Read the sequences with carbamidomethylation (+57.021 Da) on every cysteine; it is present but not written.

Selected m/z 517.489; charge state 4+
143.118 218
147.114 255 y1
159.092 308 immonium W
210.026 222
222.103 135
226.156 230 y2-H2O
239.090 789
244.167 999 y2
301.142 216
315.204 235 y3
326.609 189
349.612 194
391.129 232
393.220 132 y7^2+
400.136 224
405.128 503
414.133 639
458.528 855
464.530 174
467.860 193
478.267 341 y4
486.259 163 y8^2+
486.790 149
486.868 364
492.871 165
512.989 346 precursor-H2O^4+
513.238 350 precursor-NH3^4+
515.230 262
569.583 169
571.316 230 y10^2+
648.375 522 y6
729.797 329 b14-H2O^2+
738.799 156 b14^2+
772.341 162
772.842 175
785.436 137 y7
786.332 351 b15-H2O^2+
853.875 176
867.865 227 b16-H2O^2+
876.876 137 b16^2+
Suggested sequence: EGGLDGMEVGIWHGLYAPK, carrying a calcium ion in place of two protons (+37.947 Da) at an undetermined site
Estimated confidence: probable
Runners-up: nothing close

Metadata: The digesting enzyme was trypsin. The measurements were made on Q Exactive.